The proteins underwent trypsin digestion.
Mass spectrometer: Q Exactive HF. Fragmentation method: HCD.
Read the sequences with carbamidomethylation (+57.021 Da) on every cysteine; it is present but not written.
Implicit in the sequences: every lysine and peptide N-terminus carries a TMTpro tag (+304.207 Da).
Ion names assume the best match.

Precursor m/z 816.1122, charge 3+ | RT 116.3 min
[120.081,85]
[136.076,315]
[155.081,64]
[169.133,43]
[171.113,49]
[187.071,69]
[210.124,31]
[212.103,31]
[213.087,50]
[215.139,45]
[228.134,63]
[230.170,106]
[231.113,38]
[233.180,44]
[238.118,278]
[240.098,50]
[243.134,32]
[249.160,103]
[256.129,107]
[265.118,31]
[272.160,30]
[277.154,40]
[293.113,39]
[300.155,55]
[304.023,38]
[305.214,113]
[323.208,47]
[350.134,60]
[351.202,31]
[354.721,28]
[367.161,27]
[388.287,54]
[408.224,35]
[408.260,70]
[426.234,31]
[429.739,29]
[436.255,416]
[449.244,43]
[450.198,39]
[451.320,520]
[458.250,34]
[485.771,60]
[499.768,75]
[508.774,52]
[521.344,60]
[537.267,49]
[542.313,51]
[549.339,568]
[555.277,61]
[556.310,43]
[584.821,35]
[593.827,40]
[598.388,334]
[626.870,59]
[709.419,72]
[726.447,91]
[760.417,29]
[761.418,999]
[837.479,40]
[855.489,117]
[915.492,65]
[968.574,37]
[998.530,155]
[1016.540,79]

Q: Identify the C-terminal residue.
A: K = lysine.

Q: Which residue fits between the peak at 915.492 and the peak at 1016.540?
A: Difference 101.048, in line with threonine (T) (residue mass 101.048).

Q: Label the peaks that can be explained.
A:
* 451.320 = y1
* 598.388 = y2
* 726.447 = y3
* 855.489 = y4
* 968.574 = y5
* 436.255 = b1
* 549.339 = b2
* 761.418 = b4
* 915.492 = b6
* 1016.540 = b7
* 709.419 = y3-17
* 837.479 = y4-18
* 998.530 = b7-18
* 408.260 = a1
* 521.344 = a2
* 155.081 = internal PG
* 171.113 = internal LG
* 187.071 = internal GE
* 213.087 = internal PD
* 215.139 = internal TL
* 238.118 = internal PGT-18
* 243.134 = internal IE
* 249.160 = internal YI-28
* 256.129 = internal PGT
* 265.118 = internal EY-28
* 272.160 = internal GTL
* 277.154 = internal YI
* 293.113 = internal EY
* 300.155 = internal LGE
* 350.134 = internal GEY
* 367.161 = internal PDPG
* 426.234 = internal PGTLG
* 555.277 = internal PGTLGE
* 120.081 = imm(F)
* 136.076 = imm(Y)
* 305.214 = whole tag

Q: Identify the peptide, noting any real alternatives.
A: MLPDPGTLGEYIEQFK (0.99)